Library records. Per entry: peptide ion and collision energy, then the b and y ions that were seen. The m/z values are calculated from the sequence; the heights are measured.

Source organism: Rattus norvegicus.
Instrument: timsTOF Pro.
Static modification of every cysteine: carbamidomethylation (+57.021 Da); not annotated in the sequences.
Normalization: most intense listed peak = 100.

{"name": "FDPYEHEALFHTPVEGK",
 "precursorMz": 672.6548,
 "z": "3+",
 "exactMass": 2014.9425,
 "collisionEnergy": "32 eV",
 "msms": [[263.103,36,"b2"],[333.177,41,"y3"],[360.155,20,"b3"],[384.206,37,"y7++"],[395.164,28,"b6++"],[432.245,36,"y4"],[457.740,25,"y8++"],[495.204,39,"b8++"],[529.298,41,"y5"],[549.801,34,"y10++"],[614.322,24,"y11++"],[625.280,26,"b10++"],[630.346,33,"y6"],[652.261,32,"b5"],[682.852,63,"y12++"],[744.333,33,"b12++"],[747.373,18,"y13++"],[767.405,22,"y7"],[789.320,25,"b6"],[792.859,27,"b13++"],[828.904,42,"y14++"],[842.394,38,"b14++"],[877.431,100,"y15++"],[906.915,45,"b15++"],[914.473,5,"y8"],[918.363,23,"b7"],[934.944,25,"y16++"],[935.426,43,"b16++"],[989.400,32,"b8"],[1098.594,14,"y10"],[1102.484,28,"b9"],[1227.637,40,"y11"],[1249.552,5,"b10"],[1364.696,20,"y12"],[1386.611,21,"b11"]]}

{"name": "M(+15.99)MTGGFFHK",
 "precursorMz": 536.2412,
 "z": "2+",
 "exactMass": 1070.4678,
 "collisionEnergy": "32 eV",
 "msms": [[279.083,65,"b2"],[284.172,47,"y2"],[635.330,34,"y5"],[692.352,42,"y6"],[793.399,100,"y7"],[924.440,63,"y8"]]}

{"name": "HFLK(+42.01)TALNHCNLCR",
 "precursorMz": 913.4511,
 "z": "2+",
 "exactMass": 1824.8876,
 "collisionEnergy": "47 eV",
 "msms": [[285.135,99,"b2"],[398.219,99,"b3"],[448.234,84,"y3"],[562.277,72,"y4"],[568.324,71,"b4"],[669.372,60,"b5"],[722.307,100,"y5"],[740.409,67,"b6"],[853.493,66,"b7"],[859.366,63,"y6"],[967.536,27,"b8"],[973.409,28,"y7"],[1086.493,24,"y8"],[1157.530,56,"y9"],[1258.578,59,"y10"],[1264.625,51,"b10"],[1428.683,63,"y11"],[1491.753,30,"b12"],[1541.768,52,"y12"]]}

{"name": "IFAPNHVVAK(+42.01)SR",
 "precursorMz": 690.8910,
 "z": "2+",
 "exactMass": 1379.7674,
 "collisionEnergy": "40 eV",
 "msms": [[261.160,33,"b2"],[262.151,43,"y2"],[332.197,37,"b3"],[503.294,7,"y4"],[543.293,20,"b5"],[602.362,72,"y5"],[680.352,23,"b6"],[701.430,100,"y6"],[779.420,19,"b7"],[838.489,58,"y7"],[878.488,21,"b8"],[949.525,45,"b9"],[952.532,48,"y8"],[1049.585,53,"y9"],[1120.622,11,"y10"],[1206.663,33,"b11"]]}

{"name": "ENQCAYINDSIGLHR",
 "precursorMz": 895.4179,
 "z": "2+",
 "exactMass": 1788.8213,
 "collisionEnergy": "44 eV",
 "msms": [[372.151,78,"b3"],[482.283,93,"y4"],[603.219,21,"b5"],[682.399,62,"y6"],[797.426,64,"y7"],[879.367,37,"b7"],[911.469,100,"y8"],[1024.553,9,"y9"],[1187.617,45,"y10"],[1258.654,9,"y11"],[1418.685,17,"y12"]]}

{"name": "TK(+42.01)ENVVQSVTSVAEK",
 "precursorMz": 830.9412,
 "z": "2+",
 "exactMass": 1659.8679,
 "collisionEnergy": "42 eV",
 "msms": [[272.160,33,"b2"],[276.155,36,"y2"],[347.193,32,"y3"],[401.203,28,"b3"],[446.261,38,"y4"],[515.246,38,"b4"],[533.293,48,"y5"],[614.314,100,"b5"],[634.341,32,"y6"],[713.383,59,"b6"],[733.409,31,"y7"],[820.441,42,"y8"],[841.441,22,"b7"],[928.473,4,"b8"],[948.500,70,"y9"],[1027.542,20,"b9"],[1047.568,44,"y10"],[1128.589,18,"b10"],[1146.636,20,"y11"],[1260.679,18,"y12"],[1389.722,36,"y13"],[1514.770,15,"b14"]]}

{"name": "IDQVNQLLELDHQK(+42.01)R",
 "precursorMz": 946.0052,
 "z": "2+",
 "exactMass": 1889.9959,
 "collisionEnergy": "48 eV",
 "msms": [[357.177,45,"b3"],[456.245,38,"b4"],[473.283,63,"y3"],[570.288,100,"b5"],[610.342,49,"y4"],[698.347,68,"b6"],[725.369,63,"y5"],[811.431,99,"b7"],[838.453,77,"y6"],[924.515,35,"b8"],[967.496,75,"y7"],[1053.557,47,"b9"],[1080.580,68,"y8"],[1193.664,48,"y9"],[1321.722,68,"y10"],[1435.765,53,"y11"]]}